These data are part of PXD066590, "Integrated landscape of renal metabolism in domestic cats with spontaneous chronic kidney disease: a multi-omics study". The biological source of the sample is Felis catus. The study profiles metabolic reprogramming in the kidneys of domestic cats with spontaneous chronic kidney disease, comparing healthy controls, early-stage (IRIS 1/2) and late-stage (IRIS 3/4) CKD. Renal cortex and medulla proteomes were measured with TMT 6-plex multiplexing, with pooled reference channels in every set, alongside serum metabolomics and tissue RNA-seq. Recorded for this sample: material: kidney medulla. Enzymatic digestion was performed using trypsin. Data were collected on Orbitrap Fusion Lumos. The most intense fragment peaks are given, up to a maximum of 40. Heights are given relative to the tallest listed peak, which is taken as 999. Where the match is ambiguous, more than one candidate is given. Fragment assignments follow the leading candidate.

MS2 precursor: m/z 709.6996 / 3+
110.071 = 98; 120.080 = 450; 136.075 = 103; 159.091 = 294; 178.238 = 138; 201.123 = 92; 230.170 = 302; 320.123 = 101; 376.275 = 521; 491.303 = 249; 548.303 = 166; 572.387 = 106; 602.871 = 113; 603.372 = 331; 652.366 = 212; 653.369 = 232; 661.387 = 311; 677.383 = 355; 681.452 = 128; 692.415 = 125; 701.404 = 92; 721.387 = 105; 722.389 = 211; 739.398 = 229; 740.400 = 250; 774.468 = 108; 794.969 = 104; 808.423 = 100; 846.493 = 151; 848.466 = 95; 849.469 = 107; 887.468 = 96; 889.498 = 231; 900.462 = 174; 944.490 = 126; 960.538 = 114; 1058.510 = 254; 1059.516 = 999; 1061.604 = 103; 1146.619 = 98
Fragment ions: y1 = 376.28 | immonium F = 120.08 | y3 = 677.38 | b4 = 661.39 | tag ion = 230.17 | immonium W = 159.09 | y2 = 491.30 | b6 = 889.50 | b3 = 548.30 | b7 = 960.54 | b5 = 774.47 | y4 = 808.42
Leading candidate: (tmt)-FGNILDATEEMWDK(tmt)
Estimated confidence: almost certain
Calculated mass: 2126.0760 Da
Error: +0.5 ppm
Bonds covered: 9 of 13
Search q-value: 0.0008
From protein: Dehydrogenase/reductase SDR family member 4 (LOC101098145, A0ABI7ZW35)
Location: 124-137
Organism: Felis catus
Neutral mass: 2126.077 Da
Order not shown by the fragments: F1-N3, T8-E10